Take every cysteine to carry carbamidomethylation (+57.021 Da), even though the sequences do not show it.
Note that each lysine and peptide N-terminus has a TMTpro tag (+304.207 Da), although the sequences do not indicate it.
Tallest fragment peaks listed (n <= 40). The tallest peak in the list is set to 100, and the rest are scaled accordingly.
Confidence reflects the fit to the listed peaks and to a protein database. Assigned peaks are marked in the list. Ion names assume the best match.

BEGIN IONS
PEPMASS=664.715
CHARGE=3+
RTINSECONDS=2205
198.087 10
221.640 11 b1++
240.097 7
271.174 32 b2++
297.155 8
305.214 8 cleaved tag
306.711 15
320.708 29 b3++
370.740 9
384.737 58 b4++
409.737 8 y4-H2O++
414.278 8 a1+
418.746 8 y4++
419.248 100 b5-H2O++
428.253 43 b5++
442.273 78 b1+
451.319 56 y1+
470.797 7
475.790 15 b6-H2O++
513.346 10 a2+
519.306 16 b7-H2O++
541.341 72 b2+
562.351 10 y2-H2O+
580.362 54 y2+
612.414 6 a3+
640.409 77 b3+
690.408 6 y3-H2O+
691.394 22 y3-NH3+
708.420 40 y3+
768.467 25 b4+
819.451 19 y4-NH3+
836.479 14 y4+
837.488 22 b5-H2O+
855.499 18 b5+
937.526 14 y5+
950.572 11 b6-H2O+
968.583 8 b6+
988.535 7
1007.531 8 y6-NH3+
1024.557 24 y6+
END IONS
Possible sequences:
  HVVQSISTQQEK: 99%
Calculated monoisotopic mass: 1991.1297 Da | Intensity explained: 94% | Backbone bonds with an ion: 11 of 11 | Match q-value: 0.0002 | Stretches of unproven order: none

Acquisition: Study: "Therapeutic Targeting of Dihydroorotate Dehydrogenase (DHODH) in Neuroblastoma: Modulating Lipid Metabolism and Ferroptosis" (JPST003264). The material is from Homo sapiens. Sample details: strain: SK-N-BE(2)C; material: cells; medium: DMEM with 10% fetal bovine serum; mixed conditions: Regorafenib vs DMSO vehicle, DHODH shRNA knockdown vs LacZ control; fraction: fraction 7. The peptides come from proteins digested with trypsin. These are HCD spectra acquired on Orbitrap Fusion Lumos.